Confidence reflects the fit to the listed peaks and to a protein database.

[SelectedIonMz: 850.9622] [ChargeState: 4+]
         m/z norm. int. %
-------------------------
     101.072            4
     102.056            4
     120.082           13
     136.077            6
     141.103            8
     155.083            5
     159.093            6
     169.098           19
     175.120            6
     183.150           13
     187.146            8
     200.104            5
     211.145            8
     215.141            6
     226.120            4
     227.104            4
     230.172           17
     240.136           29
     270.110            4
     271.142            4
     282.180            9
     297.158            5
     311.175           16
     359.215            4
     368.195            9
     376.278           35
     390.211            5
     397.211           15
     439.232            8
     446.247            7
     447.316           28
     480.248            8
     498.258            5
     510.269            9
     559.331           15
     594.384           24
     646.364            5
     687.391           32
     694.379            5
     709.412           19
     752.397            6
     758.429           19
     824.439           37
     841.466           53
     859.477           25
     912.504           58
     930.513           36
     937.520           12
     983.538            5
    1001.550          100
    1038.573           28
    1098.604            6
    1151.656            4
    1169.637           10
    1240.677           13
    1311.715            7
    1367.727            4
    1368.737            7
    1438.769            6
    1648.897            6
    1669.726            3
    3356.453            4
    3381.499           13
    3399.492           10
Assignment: (tmt)-ESLQATAAPAAAGAAIEPIADTITIDDFAK(tmt) - firm
Elemental formula: C145[13C]8H248N34[15N]2O50
Precursor mass error: +0.5 ppm
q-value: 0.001
Protein match: Methionine--tRNA ligase (metG, Q0K7K0)
Organism: Cupriavidus necator
Residues the ladder does not order: A14-E17, P18-I19, D21-T22
Labelled peaks: 376.278 is y1; 447.316 is y2; 594.384 is y3; 709.412 is y4; 824.439 is y5; 937.520 is y6; 1038.573 is y7; 1151.656 is y8; 1367.727 is y10; 1438.769 is y11; 1648.897 is y13; 359.215 is b1; 446.247 is b2; 559.331 is b3; 687.391 is b4; 758.429 is b5; 859.477 is b6; 930.513 is b7; 1001.550 is b8; 1098.604 is b9; 1169.637 is b10; 1240.677 is b11; 1311.715 is b12; 1368.737 is b13; 841.466 is b6-H2O; 912.504 is b7-H2O; 983.538 is b8-H2O; 141.103 is int. AP-CO; 169.098 is int. AP; 183.150 is int. PI-CO; 187.146 is int. TI-CO; 200.104 is int. QA; 211.145 is int. PI; 215.141 is int. TI; 227.104 is int. EP; 240.136 is int. AAP; 271.142 is int. AAAG; 311.175 is int. AAPA; 368.195 is int. PAAAG; 397.211 is int. PIAD; 439.232 is int. PAAAGA; 498.258 is int. PIADT; 101.072 is immonium Q; 102.056 is immonium E; 120.082 is immonium F; 230.172 is whole tag

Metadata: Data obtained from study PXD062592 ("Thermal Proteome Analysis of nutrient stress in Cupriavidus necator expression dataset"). Species sampled: Cupriavidus necator H16. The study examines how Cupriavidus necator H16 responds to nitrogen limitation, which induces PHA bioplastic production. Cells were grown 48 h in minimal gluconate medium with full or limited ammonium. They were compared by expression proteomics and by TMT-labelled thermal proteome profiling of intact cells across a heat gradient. Recorded for this sample: strain: H16; material: cells. Proteolytic enzyme: trypsin. Mass spectrometer: Q Exactive. Fragment m/z values are singly charged equivalents where a charge could be assigned, and as recorded otherwise.